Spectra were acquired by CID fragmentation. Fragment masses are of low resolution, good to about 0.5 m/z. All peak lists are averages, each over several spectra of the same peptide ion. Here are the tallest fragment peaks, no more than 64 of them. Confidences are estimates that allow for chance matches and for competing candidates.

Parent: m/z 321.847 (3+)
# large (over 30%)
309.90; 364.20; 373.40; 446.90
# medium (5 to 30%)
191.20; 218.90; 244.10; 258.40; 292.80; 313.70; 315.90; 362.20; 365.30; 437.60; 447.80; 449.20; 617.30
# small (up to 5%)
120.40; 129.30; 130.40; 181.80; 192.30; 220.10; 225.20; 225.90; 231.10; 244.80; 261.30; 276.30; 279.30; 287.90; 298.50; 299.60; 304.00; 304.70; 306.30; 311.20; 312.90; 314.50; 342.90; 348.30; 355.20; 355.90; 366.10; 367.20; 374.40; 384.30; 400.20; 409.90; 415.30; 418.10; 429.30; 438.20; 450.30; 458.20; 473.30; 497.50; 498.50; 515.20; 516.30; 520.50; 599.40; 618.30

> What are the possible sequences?
1. AFKPASTNK - high

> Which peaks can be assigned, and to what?
a2 191.20, y4++ 225.20, y2-NH3 244.10, b5++ 258.40, precursor-H2O+++ 315.90, y3 362.20, y7-H2O++ 364.20, y7++ 373.40, y8++ 446.90, y4 449.20, y4 iso1 450.30, b5 515.20, b5 iso1 516.30, y6 617.30, y6 iso1 618.30

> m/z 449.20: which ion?
It is y4 at m/z 449.20: the last 4 residues (STNK), charge 1+.